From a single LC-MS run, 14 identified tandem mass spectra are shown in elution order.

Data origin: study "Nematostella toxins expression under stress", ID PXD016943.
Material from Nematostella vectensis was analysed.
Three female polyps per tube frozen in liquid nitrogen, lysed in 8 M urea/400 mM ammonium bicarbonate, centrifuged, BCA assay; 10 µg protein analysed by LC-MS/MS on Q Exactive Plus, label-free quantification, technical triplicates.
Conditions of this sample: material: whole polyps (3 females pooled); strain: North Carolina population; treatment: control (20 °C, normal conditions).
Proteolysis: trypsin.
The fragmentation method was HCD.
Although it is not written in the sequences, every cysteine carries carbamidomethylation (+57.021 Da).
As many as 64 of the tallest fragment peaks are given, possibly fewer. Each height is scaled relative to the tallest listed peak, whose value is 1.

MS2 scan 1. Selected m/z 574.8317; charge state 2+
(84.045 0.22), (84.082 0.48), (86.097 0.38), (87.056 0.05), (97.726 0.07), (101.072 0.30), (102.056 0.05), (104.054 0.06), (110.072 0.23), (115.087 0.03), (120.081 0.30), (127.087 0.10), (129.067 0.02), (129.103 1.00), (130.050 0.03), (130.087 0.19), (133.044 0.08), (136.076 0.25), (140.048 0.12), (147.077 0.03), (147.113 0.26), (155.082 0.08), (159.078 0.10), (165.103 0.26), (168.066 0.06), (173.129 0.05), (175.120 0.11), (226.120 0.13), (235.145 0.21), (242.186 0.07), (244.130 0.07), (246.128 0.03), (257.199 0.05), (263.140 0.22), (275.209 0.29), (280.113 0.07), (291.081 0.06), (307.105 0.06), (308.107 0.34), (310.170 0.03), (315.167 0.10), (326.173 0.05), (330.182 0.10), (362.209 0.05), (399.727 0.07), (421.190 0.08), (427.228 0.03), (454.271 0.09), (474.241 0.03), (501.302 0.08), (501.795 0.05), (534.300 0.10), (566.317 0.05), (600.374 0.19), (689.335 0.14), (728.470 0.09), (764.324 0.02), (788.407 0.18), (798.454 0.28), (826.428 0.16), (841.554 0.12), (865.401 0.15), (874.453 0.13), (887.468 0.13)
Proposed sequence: FCIKPIDKK (prob. 99%)
Modifications: only the fixed ones
Molecular formula: C53H89N13O13S
Matched intensity: 47%
Protein: FERM domain-containing protein (NEMVEDRAFT_v1g247943, A7SXF9)
Observed mass: 1147.649 Da
Residues the ladder does not order: F1-C2, P5-D7
Labelled peaks: 147.113 is y(1) | 275.209 is y(2) | 600.374 is y(5) | 728.470 is y(6) | 841.554 is y(7) | 308.107 is b(2) | 421.190 is b(3) | 874.453 is b(7) | 129.103 is y(1)-H2O | 130.087 is y(1)-NH3 | 257.199 is y(2)-H2O | 280.113 is a(2) | 566.317 is precursor-NH3^2 | 326.173 is int. PID | 454.271 is int. KPID | 84.082 is K-NH3 immonium | 86.097 is L/I immonium | 120.081 is F immonium | 133.044 is C(cam) immonium

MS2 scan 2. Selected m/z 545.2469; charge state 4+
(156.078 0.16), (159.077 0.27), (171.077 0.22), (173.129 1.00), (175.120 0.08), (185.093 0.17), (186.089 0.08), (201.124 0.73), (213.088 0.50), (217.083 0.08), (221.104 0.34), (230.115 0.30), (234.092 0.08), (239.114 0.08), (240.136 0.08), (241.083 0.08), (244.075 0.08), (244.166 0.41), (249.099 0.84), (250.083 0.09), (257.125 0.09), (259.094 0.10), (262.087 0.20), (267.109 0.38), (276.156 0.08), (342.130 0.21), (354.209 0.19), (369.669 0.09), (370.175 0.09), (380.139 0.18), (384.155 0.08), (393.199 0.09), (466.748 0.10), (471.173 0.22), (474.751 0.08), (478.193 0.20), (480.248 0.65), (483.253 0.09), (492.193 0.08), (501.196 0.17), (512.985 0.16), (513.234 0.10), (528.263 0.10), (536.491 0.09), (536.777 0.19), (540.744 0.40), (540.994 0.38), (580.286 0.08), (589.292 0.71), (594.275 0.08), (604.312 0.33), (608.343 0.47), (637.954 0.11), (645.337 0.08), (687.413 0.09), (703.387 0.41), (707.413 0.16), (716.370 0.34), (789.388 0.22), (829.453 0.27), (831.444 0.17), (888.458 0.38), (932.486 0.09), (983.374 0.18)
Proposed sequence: EHMKEEGCPDEEVKGFEK (prob. 90%)
Modifications: only the fixed ones
Molecular formula: C91H140N24O34S2
Matched intensity: 42%
Protein: TCTP domain-containing protein (NEMVEDRAFT_v1g132059, A7SUA9)
Observed mass: 2176.958 Da
Residues the ladder does not order: K4-C8, P9-D10, G15-F16, E17-K18
Labelled peaks: 276.156 is y(2) | 480.248 is y(4) | 608.343 is y(5) | 707.413 is y(6) | 354.209 is y(6)^2 | 483.253 is y(8)^2 | 589.292 is y(10)^2 | 393.199 is y(10)^3 | 594.275 is y(15)^3 | 637.954 is y(16)^3 | 512.985 is y(17)^4 | 267.109 is b(2) | 501.196 is b(8)^2 | 580.286 is y(10)-H2O^2 | 249.099 is b(2)-H2O | 380.139 is b(3)-H2O | 384.155 is b(6)-NH3^2 | 983.374 is b(8)-H2O | 492.193 is b(8)-H2O^2 | 239.114 is a(2) | 540.744 is precursor-H2O^4 | 342.130 is int. PDE | 471.173 is int. PDEE | 513.234 is y(17)^4 13C | 540.994 is precursor-H2O^4 13C

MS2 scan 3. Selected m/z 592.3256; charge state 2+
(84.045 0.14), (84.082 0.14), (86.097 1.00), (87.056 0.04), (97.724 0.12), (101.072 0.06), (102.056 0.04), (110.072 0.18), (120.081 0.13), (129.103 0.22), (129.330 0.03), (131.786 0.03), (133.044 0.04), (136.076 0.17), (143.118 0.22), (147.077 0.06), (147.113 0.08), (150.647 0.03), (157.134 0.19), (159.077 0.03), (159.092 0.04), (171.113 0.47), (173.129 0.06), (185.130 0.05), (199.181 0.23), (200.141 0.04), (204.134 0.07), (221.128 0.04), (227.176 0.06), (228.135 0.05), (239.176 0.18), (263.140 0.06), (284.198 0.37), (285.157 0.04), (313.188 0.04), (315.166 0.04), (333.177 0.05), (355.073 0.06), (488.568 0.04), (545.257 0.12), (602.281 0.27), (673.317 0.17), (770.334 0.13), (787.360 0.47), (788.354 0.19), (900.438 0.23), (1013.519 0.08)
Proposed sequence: VALINAGPDEGK (prob. 99%)
Modifications: none
Molecular formula: C51H86N14O18
Matched intensity: 75%
Protein: Large ribosomal subunit protein eL14 (NEMVEDRAFT_v1g244001, A7SAM6)
Observed mass: 1182.637 Da
Residues the ladder does not order: V1-A2, P8-D9
Labelled peaks: 147.113 is y(1) | 204.134 is y(2) | 333.177 is y(3) | 545.257 is y(5) | 602.281 is y(6) | 673.317 is y(7) | 787.360 is y(8) | 900.438 is y(9) | 1013.519 is y(10) | 171.113 is b(2) | 284.198 is b(3) | 129.103 is y(1)-H2O | 315.166 is y(3)-H2O | 770.334 is y(8)-NH3 | 143.118 is a(2) | 157.134 is int. AL-CO | 185.130 is int. AL | 199.181 is int. LI-CO | 200.141 is int. IN-CO | 227.176 is int. LI | 228.135 is int. IN | 84.045 is E-H2O immonium | 84.082 is K-NH3 immonium | 86.097 is L/I immonium | 87.056 is N immonium | 102.056 is E immonium

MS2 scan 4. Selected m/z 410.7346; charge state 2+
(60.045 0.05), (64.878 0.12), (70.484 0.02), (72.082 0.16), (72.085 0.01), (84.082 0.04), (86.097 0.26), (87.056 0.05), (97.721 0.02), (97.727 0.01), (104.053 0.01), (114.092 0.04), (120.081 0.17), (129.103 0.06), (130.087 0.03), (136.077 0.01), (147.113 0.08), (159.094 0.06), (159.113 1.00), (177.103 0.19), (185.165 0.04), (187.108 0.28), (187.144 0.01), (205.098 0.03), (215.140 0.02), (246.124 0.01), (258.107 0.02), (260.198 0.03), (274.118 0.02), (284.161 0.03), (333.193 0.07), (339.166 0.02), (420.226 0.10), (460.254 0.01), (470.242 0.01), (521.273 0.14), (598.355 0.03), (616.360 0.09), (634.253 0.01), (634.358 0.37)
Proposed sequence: SVLTSWK (prob. 95%)
Modifications: none
Molecular formula: C38H61N9O11
Matched intensity: 74%
Protein: Thioredoxin domain-containing protein (NEMVEDRAFT_v1g246117, A7SM08)
Observed mass: 819.455 Da
Residues the ladder does not order: S1-V2
Labelled peaks: 147.113 is y(1) | 333.193 is y(2) | 420.226 is y(3) | 521.273 is y(4) | 634.358 is y(5) | 187.108 is b(2) | 129.103 is y(1)-H2O | 130.087 is y(1)-NH3 | 60.045 is a(1) | 159.113 is a(2) | 187.144 is int. LT-CO | 215.140 is int. LT | 246.124 is int. SW-CO | 274.118 is int. SW | 72.082 is V immonium | 84.082 is K-NH3 immonium | 86.097 is L/I immonium | 159.094 is W immonium

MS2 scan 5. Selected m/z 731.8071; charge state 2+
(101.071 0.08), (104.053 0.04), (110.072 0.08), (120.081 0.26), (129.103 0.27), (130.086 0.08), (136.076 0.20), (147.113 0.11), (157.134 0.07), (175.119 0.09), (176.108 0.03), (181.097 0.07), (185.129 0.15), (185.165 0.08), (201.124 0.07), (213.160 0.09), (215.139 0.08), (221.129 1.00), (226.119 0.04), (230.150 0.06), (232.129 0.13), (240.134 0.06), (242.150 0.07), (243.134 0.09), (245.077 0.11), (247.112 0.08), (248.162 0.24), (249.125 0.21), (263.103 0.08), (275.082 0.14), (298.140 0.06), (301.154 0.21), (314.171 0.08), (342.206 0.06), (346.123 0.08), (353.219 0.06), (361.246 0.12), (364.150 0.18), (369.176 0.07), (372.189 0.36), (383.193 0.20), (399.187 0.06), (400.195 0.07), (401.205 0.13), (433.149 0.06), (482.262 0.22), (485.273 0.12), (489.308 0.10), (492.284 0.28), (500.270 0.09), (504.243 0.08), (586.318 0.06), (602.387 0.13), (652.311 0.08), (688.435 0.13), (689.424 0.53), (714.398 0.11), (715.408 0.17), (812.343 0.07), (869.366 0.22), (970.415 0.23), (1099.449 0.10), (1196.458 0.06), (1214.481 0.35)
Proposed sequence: TFDETGCCPFTK (prob. 99%)
Modifications: only the fixed ones
Molecular formula: C62H91N15O22S2
Matched intensity: 43%
Protein: Uncharacterized protein (NEMVEDRAFT_v1g243369, A7S7F4)
Observed mass: 1461.600 Da
Residues the ladder does not order: T1-F2, P9-F10
Labelled peaks: 147.113 is y(1) | 248.162 is y(2) | 492.284 is y(4) | 652.311 is y(5) | 812.343 is y(6) | 869.366 is y(7) | 970.415 is y(8) | 1099.449 is y(9) | 1214.481 is y(10) | 249.125 is b(2) | 364.150 is b(3) | 129.103 is y(1)-H2O | 130.086 is y(1)-NH3 | 230.150 is y(2)-H2O | 1196.458 is y(10)-H2O | 221.129 is a(2) | 346.123 is int. DET | 120.081 is F immonium

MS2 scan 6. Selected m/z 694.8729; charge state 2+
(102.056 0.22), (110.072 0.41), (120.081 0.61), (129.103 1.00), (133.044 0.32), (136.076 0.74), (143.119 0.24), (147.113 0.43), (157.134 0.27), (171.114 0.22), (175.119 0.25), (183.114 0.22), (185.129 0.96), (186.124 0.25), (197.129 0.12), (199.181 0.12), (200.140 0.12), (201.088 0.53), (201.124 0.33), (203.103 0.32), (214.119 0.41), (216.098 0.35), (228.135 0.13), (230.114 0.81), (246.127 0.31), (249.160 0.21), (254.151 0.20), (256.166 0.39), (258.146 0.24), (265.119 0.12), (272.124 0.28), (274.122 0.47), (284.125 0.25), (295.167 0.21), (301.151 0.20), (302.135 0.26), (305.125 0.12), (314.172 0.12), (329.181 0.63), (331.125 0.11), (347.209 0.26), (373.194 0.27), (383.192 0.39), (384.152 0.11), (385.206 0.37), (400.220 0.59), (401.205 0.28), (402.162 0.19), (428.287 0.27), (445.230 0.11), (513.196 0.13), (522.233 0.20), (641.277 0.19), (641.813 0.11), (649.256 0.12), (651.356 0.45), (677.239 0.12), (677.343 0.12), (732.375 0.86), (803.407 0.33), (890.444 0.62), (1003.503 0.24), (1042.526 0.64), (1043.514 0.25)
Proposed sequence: KAFPCLDEPALK (prob. 90%)
Modifications: only the fixed ones
Molecular formula: C63H101N15O18S
Matched intensity: 20%
Observed mass: 1387.731 Da
Residues the ladder does not order: K1-A2, P4-E8, P9-L11
Labelled peaks: 147.113 is y(1) | 428.287 is y(4) | 1042.526 is y(9) | 200.140 is b(2) | 347.209 is b(3) | 129.103 is y(1)-H2O | 183.114 is b(2)-NH3 | 102.056 is E immonium | 120.081 is F immonium | 133.044 is C(cam) immonium

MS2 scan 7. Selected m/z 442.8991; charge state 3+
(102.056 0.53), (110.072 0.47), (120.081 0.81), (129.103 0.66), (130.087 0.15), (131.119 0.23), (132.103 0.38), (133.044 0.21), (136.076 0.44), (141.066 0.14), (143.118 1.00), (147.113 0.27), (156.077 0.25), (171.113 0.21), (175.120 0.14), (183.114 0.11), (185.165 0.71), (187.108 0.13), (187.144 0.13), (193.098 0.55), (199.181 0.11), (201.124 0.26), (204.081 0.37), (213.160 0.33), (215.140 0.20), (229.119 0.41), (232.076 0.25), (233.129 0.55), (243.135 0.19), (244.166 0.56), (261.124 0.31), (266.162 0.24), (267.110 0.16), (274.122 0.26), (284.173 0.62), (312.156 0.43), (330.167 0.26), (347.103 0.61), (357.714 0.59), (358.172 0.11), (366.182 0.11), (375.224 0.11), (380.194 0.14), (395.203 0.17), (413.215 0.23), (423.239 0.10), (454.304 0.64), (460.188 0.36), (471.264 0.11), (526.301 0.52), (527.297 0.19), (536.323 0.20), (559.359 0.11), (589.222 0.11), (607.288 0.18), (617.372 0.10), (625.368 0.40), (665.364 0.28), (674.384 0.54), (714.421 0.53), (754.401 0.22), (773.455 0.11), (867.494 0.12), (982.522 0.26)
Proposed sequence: ICADLEVLEHK (prob. 99%)
Modifications: only the fixed ones
Molecular formula: C57H95N15O19S
Matched intensity: 31%
Protein: Propionyl-CoA carboxylase beta chain, mitochondrial (NEMVEDRAFT_v1g188859, A7SED5)
Observed mass: 1325.675 Da
Residues the ladder does not order: I1-C2, L5-E6
Labelled peaks: 147.113 is y(1) | 284.173 is y(2) | 413.215 is y(3) | 526.301 is y(4) | 625.368 is y(5) | 867.494 is y(7) | 982.522 is y(8) | 274.122 is b(2) | 460.188 is b(4) | 129.103 is y(1)-H2O | 130.087 is y(1)-NH3 | 266.162 is y(2)-H2O | 395.203 is y(3)-H2O | 347.103 is int. CAD | 380.194 is int. LEH | 102.056 is E immonium | 110.072 is H immonium | 133.044 is C(cam) immonium

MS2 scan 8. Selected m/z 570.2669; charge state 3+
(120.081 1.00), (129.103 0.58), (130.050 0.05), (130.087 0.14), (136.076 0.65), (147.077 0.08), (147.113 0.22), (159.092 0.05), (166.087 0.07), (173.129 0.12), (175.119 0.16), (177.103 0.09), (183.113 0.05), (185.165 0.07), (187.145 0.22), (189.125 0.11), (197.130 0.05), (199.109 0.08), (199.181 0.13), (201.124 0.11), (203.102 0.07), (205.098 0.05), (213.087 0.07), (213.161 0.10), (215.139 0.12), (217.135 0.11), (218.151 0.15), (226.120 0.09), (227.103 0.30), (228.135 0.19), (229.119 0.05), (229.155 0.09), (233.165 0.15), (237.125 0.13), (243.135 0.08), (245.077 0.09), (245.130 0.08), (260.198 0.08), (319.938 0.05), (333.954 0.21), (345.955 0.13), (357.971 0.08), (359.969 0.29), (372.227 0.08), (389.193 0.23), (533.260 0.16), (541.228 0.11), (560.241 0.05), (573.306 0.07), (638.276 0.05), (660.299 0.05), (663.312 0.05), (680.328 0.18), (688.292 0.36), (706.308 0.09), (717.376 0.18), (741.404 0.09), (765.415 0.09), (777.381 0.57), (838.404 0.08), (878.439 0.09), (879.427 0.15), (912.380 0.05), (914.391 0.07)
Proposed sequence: EGDKEFPEPFADEAK (prob. 90%)
Modifications: none
Molecular formula: C76H109N17O28
Matched intensity: 42%
Protein: Staphylococcal nuclease domain-containing protein 1 (NEMVEDRAFT_v1g183195, A7RXU0)
Observed mass: 1707.779 Da
Residues the ladder does not order: E1-F6, P7-E8, A11-E13
Labelled peaks: 147.113 is y(1) | 218.151 is y(2) | 533.260 is y(5) | 680.328 is y(6) | 777.381 is y(7) | 389.193 is y(7)^2 | 706.308 is b(6) | 129.103 is y(1)-H2O | 130.087 is y(1)-NH3 | 201.124 is y(2)-NH3 | 541.228 is b(5)-H2O | 688.292 is b(6)-H2O | 914.391 is b(8)-H2O | 560.241 is int. PFADE | 120.081 is F immonium

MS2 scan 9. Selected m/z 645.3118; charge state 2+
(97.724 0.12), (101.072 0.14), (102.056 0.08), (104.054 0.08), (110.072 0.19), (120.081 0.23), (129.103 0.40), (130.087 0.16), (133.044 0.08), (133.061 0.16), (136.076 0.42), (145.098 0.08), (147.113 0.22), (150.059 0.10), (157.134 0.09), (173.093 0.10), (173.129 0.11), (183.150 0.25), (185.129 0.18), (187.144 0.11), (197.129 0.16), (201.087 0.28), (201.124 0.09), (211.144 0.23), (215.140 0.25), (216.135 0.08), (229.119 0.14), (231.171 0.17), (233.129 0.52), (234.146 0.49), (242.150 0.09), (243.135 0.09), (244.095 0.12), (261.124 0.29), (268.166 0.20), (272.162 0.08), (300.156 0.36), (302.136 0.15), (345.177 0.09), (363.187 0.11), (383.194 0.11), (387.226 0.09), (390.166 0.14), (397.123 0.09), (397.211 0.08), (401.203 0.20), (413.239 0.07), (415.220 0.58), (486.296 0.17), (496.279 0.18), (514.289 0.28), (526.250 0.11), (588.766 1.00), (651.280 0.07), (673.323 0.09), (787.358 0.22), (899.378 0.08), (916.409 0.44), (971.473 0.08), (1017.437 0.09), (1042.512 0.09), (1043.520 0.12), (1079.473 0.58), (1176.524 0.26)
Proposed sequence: IPYENFYESK (prob. 99%)
Modifications: none
Molecular formula: C61H84N12O19
Matched intensity: 53%
Protein: Failed axon connections homolog (NEMVEDRAFT_v1g98829, A7RZI7)
Observed mass: 1288.609 Da
Residues the ladder does not order: none
Labelled peaks: 147.113 is y(1) | 234.146 is y(2) | 363.187 is y(3) | 526.250 is y(4) | 673.323 is y(5) | 787.358 is y(6) | 916.409 is y(7) | 1079.473 is y(8) | 1176.524 is y(9) | 588.766 is y(9)^2 | 211.144 is b(2) | 129.103 is y(1)-H2O | 130.087 is y(1)-NH3 | 216.135 is y(2)-H2O | 345.177 is y(3)-H2O | 899.378 is y(7)-NH3 | 183.150 is a(2) | 233.129 is int. PY-CO | 244.095 is int. EN | 261.124 is int. PY | 390.166 is int. PYE | 651.280 is int. PYENF | 102.056 is E immonium | 120.081 is F immonium | 136.076 is Y immonium

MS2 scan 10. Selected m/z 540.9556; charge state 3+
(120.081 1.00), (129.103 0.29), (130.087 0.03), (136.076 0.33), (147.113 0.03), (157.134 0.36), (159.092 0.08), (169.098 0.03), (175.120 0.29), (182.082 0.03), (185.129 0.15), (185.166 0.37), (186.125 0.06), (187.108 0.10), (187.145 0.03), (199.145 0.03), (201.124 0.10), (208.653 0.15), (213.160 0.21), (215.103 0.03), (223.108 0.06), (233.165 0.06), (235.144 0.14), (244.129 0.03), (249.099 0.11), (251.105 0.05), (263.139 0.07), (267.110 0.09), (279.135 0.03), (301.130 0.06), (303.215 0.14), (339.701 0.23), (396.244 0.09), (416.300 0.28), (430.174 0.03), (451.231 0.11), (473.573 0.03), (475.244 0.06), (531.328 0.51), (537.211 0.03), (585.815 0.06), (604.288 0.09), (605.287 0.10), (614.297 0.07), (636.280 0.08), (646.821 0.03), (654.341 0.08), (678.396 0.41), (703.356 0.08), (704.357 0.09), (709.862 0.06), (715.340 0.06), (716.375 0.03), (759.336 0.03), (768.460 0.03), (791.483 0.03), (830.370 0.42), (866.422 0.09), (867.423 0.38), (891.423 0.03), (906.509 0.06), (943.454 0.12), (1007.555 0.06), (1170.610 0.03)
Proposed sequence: ALEHYTDIFDIKR (prob. 99%)
Modifications: none
Molecular formula: C74H113N19O22
Matched intensity: 64%
Protein: Clathrin heavy chain (NEMVEDRAFT_v1g163153, A7RVC0)
Observed mass: 1619.845 Da
Residues the ladder does not order: A1-L2
Labelled peaks: 175.120 is y(1) | 303.215 is y(2) | 416.300 is y(3) | 208.653 is y(3)^2 | 531.328 is y(4) | 678.396 is y(5) | 339.701 is y(5)^2 | 791.483 is y(6) | 396.244 is y(6)^2 | 906.509 is y(7) | 1007.555 is y(8) | 1170.610 is y(9) | 585.815 is y(9)^2 | 654.341 is y(10)^2 | 185.129 is b(2) | 451.231 is b(4) | 614.297 is b(5) | 715.340 is b(6) | 830.370 is b(7) | 943.454 is b(8) | 709.862 is y(11)-H2O^2 | 157.134 is a(2) | 249.099 is int. EH-H2O | 267.110 is int. EH | 301.130 is int. HY | 430.174 is int. EHY | 120.081 is F immonium | 136.076 is Y immonium

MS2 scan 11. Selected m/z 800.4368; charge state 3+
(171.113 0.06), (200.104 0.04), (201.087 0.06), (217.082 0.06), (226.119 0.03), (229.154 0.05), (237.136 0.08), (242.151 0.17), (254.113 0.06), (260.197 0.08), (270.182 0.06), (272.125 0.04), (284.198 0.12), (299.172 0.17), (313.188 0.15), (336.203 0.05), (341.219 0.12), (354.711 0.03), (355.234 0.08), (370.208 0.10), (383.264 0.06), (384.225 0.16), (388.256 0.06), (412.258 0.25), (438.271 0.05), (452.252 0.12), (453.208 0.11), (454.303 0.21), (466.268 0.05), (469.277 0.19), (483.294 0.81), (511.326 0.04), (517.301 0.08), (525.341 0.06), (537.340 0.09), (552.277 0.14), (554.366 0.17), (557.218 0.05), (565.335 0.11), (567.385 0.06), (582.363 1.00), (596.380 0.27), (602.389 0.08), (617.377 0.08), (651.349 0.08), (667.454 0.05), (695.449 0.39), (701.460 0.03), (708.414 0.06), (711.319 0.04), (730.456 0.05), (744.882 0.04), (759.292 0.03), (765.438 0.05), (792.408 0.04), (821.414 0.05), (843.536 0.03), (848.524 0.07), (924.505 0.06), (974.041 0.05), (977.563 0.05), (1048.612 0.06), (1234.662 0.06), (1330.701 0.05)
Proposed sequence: SEVHVVSTPTKDAAEFVTIQLK (prob. 90%)
Modifications: none
Molecular formula: C107H175N27O35
Matched intensity: 14%
Protein: Vitellogenin (NEMVEDRAFT_v1g205229, A7S177)
Observed mass: 2398.289 Da
Residues the ladder does not order: S1-E2, V3-H4, S7-K11, D12-A13, T18-I19, L21-K22
Labelled peaks: 260.197 is y(2) | 388.256 is y(3) | 602.389 is y(5) | 701.460 is y(6) | 848.524 is y(7) | 977.563 is y(8) | 1048.612 is y(9) | 1234.662 is y(11) | 924.505 is y(17)^2 | 974.041 is y(18)^2 | 217.082 is b(2) | 453.208 is b(4) | 552.277 is b(5) | 651.349 is b(6) | 821.414 is b(8)-H2O

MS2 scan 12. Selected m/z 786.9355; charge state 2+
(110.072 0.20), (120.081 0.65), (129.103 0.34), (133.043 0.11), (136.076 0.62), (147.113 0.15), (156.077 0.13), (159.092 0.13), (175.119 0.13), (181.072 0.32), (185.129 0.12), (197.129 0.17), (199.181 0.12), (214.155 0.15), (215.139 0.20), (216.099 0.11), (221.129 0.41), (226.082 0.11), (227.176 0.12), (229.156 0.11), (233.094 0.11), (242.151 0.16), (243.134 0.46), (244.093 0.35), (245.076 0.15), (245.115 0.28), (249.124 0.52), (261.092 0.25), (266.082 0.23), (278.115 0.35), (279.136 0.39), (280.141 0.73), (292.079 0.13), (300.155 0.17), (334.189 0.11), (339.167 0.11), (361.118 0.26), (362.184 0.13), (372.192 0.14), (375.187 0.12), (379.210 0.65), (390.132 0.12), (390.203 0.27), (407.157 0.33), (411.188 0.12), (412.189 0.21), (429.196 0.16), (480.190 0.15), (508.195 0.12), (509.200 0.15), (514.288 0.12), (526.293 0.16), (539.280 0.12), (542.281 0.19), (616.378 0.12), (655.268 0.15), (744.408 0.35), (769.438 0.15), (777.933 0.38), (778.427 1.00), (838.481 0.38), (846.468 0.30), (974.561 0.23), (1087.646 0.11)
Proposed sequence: QLDELKTELSQLR (prob. 99%)
Modifications: none
Molecular formula: C67H117N19O24
Matched intensity: 17%
Protein: Large ribosomal subunit protein uL29 (NEMVEDRAFT_v1g246818, A7SQT2)
Observed mass: 1571.856 Da
Residues the ladder does not order: Q1-L2, D3-E4, T7-E8, L9-L12
Labelled peaks: 175.119 is y(1) | 616.378 is y(5) | 846.468 is y(7) | 974.561 is y(8) | 1087.646 is y(9) | 242.151 is b(2) | 339.167 is b(3)-H2O | 214.155 is a(2) | 777.933 is precursor-H2O^2 | 778.427 is precursor-NH3^2

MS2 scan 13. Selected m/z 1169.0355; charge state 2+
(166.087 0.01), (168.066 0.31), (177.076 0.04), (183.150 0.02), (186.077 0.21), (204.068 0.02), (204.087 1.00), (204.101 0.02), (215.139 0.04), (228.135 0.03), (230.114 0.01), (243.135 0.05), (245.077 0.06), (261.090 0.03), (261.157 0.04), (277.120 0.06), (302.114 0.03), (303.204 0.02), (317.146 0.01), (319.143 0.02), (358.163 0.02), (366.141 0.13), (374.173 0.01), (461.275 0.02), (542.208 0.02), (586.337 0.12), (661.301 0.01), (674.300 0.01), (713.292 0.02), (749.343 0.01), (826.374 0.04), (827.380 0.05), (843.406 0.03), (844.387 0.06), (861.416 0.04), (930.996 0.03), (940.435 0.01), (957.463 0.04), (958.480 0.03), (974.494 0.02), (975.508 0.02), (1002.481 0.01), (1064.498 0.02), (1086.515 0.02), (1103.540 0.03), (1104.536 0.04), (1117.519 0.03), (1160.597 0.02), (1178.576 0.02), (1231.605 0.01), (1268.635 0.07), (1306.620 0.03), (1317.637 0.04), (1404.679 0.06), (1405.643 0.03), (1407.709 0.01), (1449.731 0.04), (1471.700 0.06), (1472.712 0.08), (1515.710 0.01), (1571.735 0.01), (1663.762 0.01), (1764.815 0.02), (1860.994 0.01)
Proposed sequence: DEISQTMQSSLDEATDPWGVK (prob. 90%)
Modifications: none
Molecular formula: C98H153N25O39S
Matched intensity: 12%
Protein: Band 7 domain-containing protein (NEMVEDRAFT_v1g164373, A7RZ15)
Observed mass: 2336.056 Da
Residues the ladder does not order: D1-E2, S4-Q5, M7-Q8, S10-L11, E13-D16, P17-W18, G19-K21
Labelled peaks: 303.204 is y(3) | 586.337 is y(5) | 1002.481 is y(9) | 1117.519 is y(10) | 1317.637 is y(12) | 1404.679 is y(13) | 1663.762 is y(15) | 1764.815 is y(16) | 245.077 is b(2) | 358.163 is b(3) | 674.300 is b(6) | 1515.710 is y(14)-NH3

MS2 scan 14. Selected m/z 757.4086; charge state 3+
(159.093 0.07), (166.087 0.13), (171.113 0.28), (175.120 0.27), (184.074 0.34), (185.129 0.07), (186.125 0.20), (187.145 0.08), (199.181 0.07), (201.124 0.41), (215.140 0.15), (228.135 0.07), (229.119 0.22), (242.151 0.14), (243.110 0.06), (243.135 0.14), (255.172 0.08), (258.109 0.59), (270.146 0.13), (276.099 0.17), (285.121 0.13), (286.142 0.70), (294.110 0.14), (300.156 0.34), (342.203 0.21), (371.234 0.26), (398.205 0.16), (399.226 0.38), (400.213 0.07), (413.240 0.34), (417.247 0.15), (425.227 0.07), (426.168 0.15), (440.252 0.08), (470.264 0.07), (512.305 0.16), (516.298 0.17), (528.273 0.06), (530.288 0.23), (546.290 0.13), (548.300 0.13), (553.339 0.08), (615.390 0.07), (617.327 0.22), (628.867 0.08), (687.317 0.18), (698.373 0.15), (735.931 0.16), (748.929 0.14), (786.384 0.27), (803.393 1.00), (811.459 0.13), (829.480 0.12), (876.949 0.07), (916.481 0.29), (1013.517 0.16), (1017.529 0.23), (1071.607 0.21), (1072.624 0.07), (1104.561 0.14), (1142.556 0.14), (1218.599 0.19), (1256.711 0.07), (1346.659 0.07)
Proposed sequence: AVDILADIIQNSTLGEAEIER (prob. 99%)
Modifications: none
Molecular formula: C97H164N26O36
Matched intensity: 61%
Protein: Mitochondrial-processing peptidase subunit beta (NEMVEDRAFT_v1g168160, A7S9Y6)
Observed mass: 2269.204 Da
Residues the ladder does not order: A1-V2, A6-D7, G15-E16, I19-E20
Labelled peaks: 175.120 is y(1) | 417.247 is y(3) | 546.290 is y(4) | 617.327 is y(5) | 803.393 is y(7) | 916.481 is y(8) | 1017.529 is y(9) | 1104.561 is y(10) | 1218.599 is y(11) | 1346.659 is y(12) | 171.113 is b(2) | 286.142 is b(3) | 399.226 is b(4) | 512.305 is b(5) | 698.373 is b(7) | 811.459 is b(8) | 528.273 is y(4)-H2O | 185.129 is int. LA | 187.145 is int. TL-CO | 201.124 is int. DI-CO | 215.140 is int. TL | 229.119 is int. DI | 242.151 is int. IQ | 243.110 is int. QN | 243.135 is int. EI | 258.109 is int. GEA | 300.156 is int. LAD | 342.203 is int. DIL | 413.240 is int. DILA | 470.264 is int. DIIQ